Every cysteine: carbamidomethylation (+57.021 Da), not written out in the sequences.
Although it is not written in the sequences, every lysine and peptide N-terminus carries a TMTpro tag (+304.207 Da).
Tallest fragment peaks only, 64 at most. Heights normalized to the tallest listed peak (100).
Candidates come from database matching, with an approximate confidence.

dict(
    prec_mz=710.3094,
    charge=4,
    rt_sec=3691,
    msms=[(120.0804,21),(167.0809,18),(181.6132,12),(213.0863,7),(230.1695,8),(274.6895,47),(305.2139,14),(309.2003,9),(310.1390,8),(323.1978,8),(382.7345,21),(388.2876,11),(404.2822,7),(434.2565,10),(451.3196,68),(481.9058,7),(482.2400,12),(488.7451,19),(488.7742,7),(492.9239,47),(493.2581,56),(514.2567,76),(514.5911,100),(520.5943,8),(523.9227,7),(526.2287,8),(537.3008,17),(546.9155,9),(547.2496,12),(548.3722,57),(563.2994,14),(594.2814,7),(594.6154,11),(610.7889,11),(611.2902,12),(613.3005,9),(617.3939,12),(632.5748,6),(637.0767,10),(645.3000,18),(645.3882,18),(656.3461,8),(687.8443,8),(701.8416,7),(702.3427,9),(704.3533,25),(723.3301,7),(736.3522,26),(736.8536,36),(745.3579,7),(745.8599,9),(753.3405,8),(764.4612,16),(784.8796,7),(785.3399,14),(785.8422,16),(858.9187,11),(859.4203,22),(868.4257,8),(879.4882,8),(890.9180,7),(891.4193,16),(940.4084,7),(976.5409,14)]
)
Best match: EECPRPM(+15.99)S(+79.97)IS(+79.97)PPDFS(+79.97)PK, probability 98%
Modifications: oxidation on M7, phosphorylation on S8, phosphorylation on S10 and phosphorylation on S15; Formula: C101[13C]14H185N24[15N]4O44P3S2; Monoisotopic mass: 2837.2105 Da; Precursor mass error: -0.7 ppm; Intensity explained: 40%; Taxon: Homo sapiens; Neutral mass: 2837.208 Da
Fragment annotation: 451.3196 y1, 548.3722 y2, 274.6895 y2^2+, 382.7345 y4-H3PO4^2+, 120.0804 immonium F, 488.7451 b5^2+, 645.3000 b8-H3PO4^2+, 537.3008 y7-H3PO4^2+, 785.8422 b10-H3PO4^2+ 13C, 764.4612 y4-H3PO4, 563.2994 b2, 976.5409 y6-H3PO4, 305.2139 tag ion, 785.3399 b10-H3PO4^2+, 617.3939 y3-H3PO4, 611.2902 b7^2+ 13C, 610.7889 b7^2+, 434.2565 b1, 309.2003 y3-H3PO4^2+, 702.3427 b9-H3PO4^2+ 13C, 879.4882 y5-H3PO4, 310.1390 int PPD, 701.8416 b9-H3PO4^2+, 488.7742 y6-H3PO4^2+, 723.3301 b3

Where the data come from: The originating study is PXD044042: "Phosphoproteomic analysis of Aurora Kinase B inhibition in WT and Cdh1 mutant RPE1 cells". Sample: Homo sapiens. Sample conditions: strain: RPE1; material: cells; tmt mix: wild type and Cdh1 mutant, barasertib and untreated. Proteins were proteolysed with trypsin. Spectra from Orbitrap Eclipse, fragmentation method HCD.